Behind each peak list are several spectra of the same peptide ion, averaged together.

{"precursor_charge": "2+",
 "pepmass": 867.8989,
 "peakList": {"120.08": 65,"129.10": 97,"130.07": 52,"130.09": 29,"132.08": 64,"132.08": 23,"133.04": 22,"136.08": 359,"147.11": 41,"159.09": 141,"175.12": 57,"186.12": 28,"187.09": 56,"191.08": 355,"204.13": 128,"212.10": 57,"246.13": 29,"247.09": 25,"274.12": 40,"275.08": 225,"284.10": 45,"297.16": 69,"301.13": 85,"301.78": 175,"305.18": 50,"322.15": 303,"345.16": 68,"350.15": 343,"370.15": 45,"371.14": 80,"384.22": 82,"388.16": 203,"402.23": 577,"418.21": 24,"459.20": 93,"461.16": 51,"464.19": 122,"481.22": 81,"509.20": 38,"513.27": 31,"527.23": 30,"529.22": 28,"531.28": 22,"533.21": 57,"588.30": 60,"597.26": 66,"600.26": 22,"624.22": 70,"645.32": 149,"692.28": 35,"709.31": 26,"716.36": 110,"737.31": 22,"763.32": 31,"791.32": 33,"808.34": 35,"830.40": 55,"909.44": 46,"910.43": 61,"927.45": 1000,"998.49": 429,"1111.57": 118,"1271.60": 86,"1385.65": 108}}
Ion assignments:
* 147.11 = y1 +K
* 204.13 = y2 +G
* 305.18 = y3 +T
* 402.23 = y4 +P
* 531.28 = y5 +E
* 588.30 = y6 +G
* 645.32 = y7 +G
* 716.36 = y8 +A
* 830.40 = y9 +N
* 927.45 = y10 +P
* 998.49 = y11 +A
* 1111.57 = y12 +L
* 1271.60 = y13 +C[+57.0215]
* 1385.65 = y14 +N
* 350.15 = b2 +YW
* 464.19 = b3 +N
* 624.22 = b4 +C[+57.0215]
* 737.31 = b5 +L
* 808.34 = b6 +A
* 129.10 = y1-H2O
* 130.09 = y1-NH3
* 186.12 = y2-H2O
* 384.22 = y4-H2O
* 513.27 = y5-H2O
* 909.44 = y10-H2O
* 910.43 = y10-NH3
* 791.32 = b6-NH3
* 322.15 = a2
* 709.31 = a5
* 212.10 = int(PN)
* 246.13 = int(C[+57.0215]L-CO)
* 247.09 = int(NC[+57.0215]-CO)
* 274.12 = int(C[+57.0215]L)
* 275.08 = int(NC[+57.0215])
* 301.13 = int(WN)
* 345.16 = int(C[+57.0215]LA)
* 388.16 = int(NC[+57.0215]L)
* 459.20 = int(NC[+57.0215]LA)
* 461.16 = int(WNC[+57.0215])
* 133.04 = imm C(cam)
* 136.08 = imm Y
* 159.09 = imm W
Interpretation: YWNC[+57.0215]LAPNAGGEPTGK
How sure: 99%
Could also be: none in contention
Elemental formula: C76H111N21O24S
Calculated monoisotopic mass: 1733.7832 Da
Bond coverage: 14 of 15
Protein match: Superoxide dismutase [Fe] (sodB, P0AGD3)
Protein's organism: Escherichia coli
Residues the ladder does not order: Y1-W2

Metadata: The sample was obtained from Escherichia coli. Dissociation method: HCD.